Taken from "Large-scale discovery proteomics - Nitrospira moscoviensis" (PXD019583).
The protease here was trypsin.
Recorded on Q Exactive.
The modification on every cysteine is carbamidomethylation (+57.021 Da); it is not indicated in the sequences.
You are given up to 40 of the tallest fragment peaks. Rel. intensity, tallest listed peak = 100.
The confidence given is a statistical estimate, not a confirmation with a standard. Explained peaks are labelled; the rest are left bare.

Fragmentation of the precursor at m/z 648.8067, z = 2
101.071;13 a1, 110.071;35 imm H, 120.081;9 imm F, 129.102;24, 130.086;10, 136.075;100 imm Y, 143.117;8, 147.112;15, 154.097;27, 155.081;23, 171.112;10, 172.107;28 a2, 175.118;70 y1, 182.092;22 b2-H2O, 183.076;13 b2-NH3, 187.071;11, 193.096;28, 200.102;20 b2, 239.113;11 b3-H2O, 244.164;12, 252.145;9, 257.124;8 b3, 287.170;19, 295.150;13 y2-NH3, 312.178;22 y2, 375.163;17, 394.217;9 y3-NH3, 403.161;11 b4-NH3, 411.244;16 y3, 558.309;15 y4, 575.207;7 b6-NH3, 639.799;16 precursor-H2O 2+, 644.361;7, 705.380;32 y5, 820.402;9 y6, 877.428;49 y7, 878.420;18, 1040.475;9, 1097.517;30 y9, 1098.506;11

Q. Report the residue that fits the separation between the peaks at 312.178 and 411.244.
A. Gap 99.066: valine (V), residue mass 99.068.

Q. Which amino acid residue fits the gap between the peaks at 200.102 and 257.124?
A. A difference of 57.022 is observed; it matches glycine (G), residue mass 57.021.

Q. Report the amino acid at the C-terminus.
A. Arginine (R).

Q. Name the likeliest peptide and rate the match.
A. QAGYGDFFVHR
Probability correct: 99%